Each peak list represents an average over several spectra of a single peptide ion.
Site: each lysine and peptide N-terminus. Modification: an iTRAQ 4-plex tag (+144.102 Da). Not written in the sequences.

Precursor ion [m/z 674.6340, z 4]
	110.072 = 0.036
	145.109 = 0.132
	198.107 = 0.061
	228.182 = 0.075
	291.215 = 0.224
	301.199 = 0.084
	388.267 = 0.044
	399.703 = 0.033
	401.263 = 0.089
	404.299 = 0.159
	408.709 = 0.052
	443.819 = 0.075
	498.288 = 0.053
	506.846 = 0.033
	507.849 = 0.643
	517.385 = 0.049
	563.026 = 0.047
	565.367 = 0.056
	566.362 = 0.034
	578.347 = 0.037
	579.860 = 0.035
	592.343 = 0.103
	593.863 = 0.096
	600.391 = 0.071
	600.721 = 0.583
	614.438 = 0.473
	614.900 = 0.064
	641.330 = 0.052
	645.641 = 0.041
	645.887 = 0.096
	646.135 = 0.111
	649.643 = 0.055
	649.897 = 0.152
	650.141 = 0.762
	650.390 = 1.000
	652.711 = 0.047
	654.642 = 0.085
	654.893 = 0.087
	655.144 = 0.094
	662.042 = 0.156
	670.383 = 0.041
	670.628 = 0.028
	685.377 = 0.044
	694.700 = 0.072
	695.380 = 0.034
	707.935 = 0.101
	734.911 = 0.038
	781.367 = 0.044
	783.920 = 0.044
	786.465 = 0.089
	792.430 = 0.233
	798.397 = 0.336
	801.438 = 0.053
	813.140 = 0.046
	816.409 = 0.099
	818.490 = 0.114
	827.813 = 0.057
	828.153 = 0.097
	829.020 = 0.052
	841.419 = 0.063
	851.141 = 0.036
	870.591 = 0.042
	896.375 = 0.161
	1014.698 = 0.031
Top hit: RQS(+79.97)NADIKWVDGAKPLLK
Match confidence: near certain, 99%
Modifications: phosphorylation on S3
Formula: C107[13C]12H200N31[15N]4O33P
Intensity explained: 71%
Bond coverage: 11 of 17
Species: Mus musculus
Residues whose order the peaks leave open: R1-D6, G12-A13
Matched peaks: 650.39 parent-H3PO4 4+ isotope | 650.14 parent-H3PO4 4+ | 507.85 y7 2+ | 600.72 y12 3+ | 614.44 y4 | 798.40 b6-H3PO4 | 792.43 b11-H3PO4 2+ | 291.22 y1 | 896.38 b6 | 404.30 y2 | 145.11 cleaved tag | 592.34 b8-H3PO4 2+ | 707.94 y10 2+ | 401.26 int GAK | 443.82 y5 2+ | 694.70 b14 3+ | 614.90 y9 2+ | 841.42 b11 2+ | 565.37 y8 2+ | 498.29 b3-H3PO4 | 641.33 b8 2+ | 517.39 y3 | 563.03 y11 3+ | 685.38 b9-H3PO4 2+ | 670.38 parent-NH3 4+ | 734.91 b10-H3PO4 2+ | 399.70 b6-H3PO4 2+ | 1014.70 y7 | 670.63 parent-NH3 4+ isotope

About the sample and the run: organism=Mus musculus. The method of fragmentation was HCD.